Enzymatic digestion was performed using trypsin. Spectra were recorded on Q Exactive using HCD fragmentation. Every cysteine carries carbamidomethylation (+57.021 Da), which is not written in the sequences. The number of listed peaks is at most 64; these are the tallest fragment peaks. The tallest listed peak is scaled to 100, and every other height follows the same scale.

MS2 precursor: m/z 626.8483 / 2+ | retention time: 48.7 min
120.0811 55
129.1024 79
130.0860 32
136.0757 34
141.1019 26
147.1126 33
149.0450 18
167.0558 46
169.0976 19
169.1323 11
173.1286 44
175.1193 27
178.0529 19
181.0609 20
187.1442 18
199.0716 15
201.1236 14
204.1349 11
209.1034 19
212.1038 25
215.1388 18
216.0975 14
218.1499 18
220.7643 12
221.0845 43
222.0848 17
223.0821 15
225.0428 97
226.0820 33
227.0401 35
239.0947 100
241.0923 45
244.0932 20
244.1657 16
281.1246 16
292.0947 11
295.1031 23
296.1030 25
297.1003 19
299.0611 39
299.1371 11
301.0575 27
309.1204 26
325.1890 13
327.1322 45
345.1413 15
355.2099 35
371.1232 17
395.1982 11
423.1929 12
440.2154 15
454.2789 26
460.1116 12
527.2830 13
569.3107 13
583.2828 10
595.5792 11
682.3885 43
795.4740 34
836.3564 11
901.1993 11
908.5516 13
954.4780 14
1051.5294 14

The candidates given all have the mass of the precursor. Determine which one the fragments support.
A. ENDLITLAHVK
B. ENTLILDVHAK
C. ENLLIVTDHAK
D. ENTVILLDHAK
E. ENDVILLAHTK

Choice B, ENTLILDVHAK. b and y ions that find a matching peak: 3 for A, 10 for B, 4 for C, 6 for D and 2 for E.

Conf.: high
Explained peaks: y(1)-H2O at 129.1024, y(1)-NH3 at 130.0860, y(1) at 147.1126, y(2)-NH3 at 201.1236, a(2) at 216.0975, y(2) at 218.1499, b(2)-H2O at 226.0820, b(2) at 244.0932, b(3)-H2O at 327.1322, b(3) at 345.1413, y(3) at 355.2099, b(4)-H2O at 440.2154, y(4) at 454.2789, y(5) at 569.3107, y(6) at 682.3885, y(7) at 795.4740, y(8) at 908.5516